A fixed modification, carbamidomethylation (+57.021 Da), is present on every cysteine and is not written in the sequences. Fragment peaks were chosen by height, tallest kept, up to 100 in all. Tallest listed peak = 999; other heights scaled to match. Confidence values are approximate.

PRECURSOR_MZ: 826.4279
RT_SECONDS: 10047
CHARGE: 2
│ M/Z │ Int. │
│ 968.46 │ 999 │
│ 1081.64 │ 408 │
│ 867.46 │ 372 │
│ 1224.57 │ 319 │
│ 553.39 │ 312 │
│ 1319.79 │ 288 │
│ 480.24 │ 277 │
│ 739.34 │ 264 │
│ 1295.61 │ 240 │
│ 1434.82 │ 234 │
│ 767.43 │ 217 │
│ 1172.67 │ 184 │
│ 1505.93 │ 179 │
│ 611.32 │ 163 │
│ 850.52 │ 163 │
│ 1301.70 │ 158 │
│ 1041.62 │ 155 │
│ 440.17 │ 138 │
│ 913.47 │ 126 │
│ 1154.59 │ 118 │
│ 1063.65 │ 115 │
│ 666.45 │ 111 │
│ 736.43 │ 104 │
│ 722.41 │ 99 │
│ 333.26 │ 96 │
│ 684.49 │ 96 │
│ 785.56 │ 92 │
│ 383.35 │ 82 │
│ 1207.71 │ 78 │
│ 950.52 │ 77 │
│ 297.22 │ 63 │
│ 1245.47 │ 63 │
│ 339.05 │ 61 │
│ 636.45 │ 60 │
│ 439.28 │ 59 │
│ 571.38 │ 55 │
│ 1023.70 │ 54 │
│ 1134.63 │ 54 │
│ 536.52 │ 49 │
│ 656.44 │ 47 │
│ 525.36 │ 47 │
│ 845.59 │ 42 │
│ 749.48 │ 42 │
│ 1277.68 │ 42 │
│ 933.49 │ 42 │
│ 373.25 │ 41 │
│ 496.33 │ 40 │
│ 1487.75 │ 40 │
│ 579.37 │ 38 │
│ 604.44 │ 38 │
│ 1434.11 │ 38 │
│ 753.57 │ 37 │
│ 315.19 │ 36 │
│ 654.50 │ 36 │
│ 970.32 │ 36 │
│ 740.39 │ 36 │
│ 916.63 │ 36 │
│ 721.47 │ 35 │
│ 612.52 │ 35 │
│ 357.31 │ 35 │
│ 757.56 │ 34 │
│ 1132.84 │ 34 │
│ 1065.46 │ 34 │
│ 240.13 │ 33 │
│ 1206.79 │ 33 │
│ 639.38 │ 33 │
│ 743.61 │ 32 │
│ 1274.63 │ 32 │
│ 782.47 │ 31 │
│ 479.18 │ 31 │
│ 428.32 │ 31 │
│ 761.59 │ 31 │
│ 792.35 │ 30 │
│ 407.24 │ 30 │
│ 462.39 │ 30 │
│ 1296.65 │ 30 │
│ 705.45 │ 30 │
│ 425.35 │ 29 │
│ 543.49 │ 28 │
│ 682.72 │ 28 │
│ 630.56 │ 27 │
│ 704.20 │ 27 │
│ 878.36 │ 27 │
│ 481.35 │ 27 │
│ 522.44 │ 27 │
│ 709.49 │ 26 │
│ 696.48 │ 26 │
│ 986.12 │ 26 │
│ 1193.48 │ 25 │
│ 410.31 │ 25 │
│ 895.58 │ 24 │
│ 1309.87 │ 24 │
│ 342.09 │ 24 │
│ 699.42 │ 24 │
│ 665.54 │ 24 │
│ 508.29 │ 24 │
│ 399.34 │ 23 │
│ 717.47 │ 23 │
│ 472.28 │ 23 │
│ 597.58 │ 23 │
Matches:
#1 GLSVAE[+14.0157]LTQQMFDAK [90%]
Modifications: methylation on E6; Monoisotopic mass: 1650.8287 Da; Mass error: +7.6 ppm; Intensity explained: 74%; Observed mass: 1650.841 Da
Fragment annotation:
240.13 → b3-H2O
315.19 → y3-H2O
333.26 → y3
357.31 → b4
410.31 → b5-H2O
428.32 → b5
462.39 → y4-H2O
480.24 → y4
481.35 → y4 iso1
543.49 → a6
553.39 → b6-H2O
571.38 → b6
611.32 → y5
666.45 → b7-H2O
684.49 → b7
721.47 → y6-H2O
722.41 → y6-NH3
739.34 → y6
740.39 → y6 iso1
767.43 → b8-H2O
785.56 → b8
850.52 → y7-NH3
867.46 → y7
895.58 → b9-H2O
913.47 → b9
950.52 → y8-H2O
968.46 → y8
1023.70 → b10-H2O
1041.62 → b10
1063.65 → y9-H2O
1081.64 → y9
1154.59 → b11-H2O
1172.67 → b11
1207.71 → y10-NH3
1224.57 → y10
1277.68 → y11-H2O
1295.61 → y11
1296.65 → y11 iso1
1301.70 → b12-H2O
1319.79 → b12
1434.82 → b13
1487.75 → b14-H2O
1505.93 → b14

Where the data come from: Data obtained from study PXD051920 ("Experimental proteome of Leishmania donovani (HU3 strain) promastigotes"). The sample originates from Leishmania donovani. Experimental condition: strain: HU3; material: promastigote cells; time: mid-logarithmic growth phase; medium: RPMI with 10% fetal bovine serum and hemin. Proteolysis: trypsin. The experiment used LTQ Orbitrap Velos as its mass spectrometer. Fragment masses are of low resolution, good to about 0.5 m/z.